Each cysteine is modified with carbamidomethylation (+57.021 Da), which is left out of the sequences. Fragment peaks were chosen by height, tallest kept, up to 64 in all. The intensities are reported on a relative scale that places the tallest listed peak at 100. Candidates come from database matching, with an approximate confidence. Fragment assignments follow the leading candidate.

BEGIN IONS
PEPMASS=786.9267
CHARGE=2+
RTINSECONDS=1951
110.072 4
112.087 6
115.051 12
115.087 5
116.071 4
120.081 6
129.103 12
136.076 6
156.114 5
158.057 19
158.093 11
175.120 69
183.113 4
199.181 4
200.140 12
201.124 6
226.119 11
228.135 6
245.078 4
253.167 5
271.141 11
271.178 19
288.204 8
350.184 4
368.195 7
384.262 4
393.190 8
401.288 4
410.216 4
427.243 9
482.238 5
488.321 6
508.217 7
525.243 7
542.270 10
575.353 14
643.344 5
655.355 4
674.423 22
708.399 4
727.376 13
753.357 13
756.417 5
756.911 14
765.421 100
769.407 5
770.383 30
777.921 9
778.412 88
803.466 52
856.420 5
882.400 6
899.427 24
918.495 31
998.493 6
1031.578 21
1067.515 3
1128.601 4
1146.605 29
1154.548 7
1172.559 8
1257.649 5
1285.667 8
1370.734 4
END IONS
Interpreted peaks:
- 112.087: imm R-NH3
- 158.057: b1
- 158.093: y1-NH3
- 175.120: y1
- 183.113: internal SL-H2O
- 201.124: internal SL
- 245.078: internal DE
- 271.141: b2
- 271.178: y2-NH3
- 288.204: y2
- 384.262: y3-NH3
- 401.288: y3
- 410.216: b3-NH3
- 427.243: b3
- 488.321: y4
- 525.243: b4-NH3
- 542.270: b4
- 575.353: y5
- 643.344: y11-NH3^2
- 655.355: b5
- 674.423: y6
- 708.399: y12^2
- 753.357: b6-NH3
- 770.383: b6
- 777.921: parent-H2O^2
- 778.412: parent-NH3^2
- 803.466: y7
- 882.400: b7-NH3
- 899.427: b7
- 918.495: y8
- 998.493: b8
- 1031.578: y9
- 1067.515: b9-H2O
- 1128.601: y10-H2O
- 1146.605: y10
- 1154.548: b10-H2O
- 1172.559: b10
First choice: (carb)-NLRDIDEVSSLLR (99%)
Precursor error: +7.7 ppm | Matched intensity: 67% | Backbone bonds with an ion: 12 of 12 | Organism: Homo sapiens | Measured neutral mass: 1571.839 Da | Stretches of unproven order: none

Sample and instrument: The sample material stems from Homo sapiens. Conditions of this sample: clinical group: histologically normal; time: fetal; material: ovary; extract: basic reversed-phase peptide fractionation; method: basic reversed-phase fractionation, LTQ Orbitrap Velos; fraction: 24. enzyme=trypsin. Fragmented using HCD.